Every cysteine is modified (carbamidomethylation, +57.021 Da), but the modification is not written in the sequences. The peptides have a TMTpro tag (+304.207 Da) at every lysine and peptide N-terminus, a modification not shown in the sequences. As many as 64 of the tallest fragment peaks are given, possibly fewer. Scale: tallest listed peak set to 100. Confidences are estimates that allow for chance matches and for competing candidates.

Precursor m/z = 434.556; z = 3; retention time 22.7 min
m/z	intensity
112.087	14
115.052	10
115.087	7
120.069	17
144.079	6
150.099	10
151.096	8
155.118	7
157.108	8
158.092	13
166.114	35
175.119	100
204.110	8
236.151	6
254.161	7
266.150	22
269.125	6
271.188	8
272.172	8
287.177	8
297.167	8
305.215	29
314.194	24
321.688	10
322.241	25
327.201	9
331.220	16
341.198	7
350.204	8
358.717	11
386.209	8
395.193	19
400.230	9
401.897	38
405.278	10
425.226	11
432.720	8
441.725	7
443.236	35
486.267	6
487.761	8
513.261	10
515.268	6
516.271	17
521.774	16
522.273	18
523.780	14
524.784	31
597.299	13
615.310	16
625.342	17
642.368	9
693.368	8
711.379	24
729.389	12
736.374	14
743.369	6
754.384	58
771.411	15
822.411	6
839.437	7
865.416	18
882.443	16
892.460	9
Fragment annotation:
175.119 → y1 +R
331.220 → y2 +R
166.114 → y2²⁺
287.177 → y4²⁺ +LE
157.108 → y1-H2O
158.092 → y1-NH3
314.194 → y2-NH3
443.236 → y3-NH3
642.368 → y5-H3PO4
321.688 → y5-H3PO4²⁺
771.411 → y6-H3PO4
386.209 → y6-H3PO4²⁺
405.278 → a1
401.897 → prec-H3PO4³⁺
112.087 → immonium R-NH3
305.215 → intact tag
Peptide matches:
1) QES(ph)LERR (prob. 99%)
Mods: phosphorylation on S3
Elemental formula: C44[13C]7H90N15[15N]2O20P
Monoisotopic mass: 1300.6461 Da
Cleavages seen: 3 of 6
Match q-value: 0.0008
Source protein: Ena/VASP-like protein (EVL, Q9UI08)
Order taken from the database: Q1-S3, L4-E5

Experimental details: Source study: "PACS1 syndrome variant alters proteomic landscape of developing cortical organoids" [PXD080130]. Sample source (organism): Homo sapiens. Conditions of this sample: material: cortical organoids. Enzyme used for proteolysis: trypsin. Instrument = Orbitrap Fusion Lumos; fragmentation = HCD.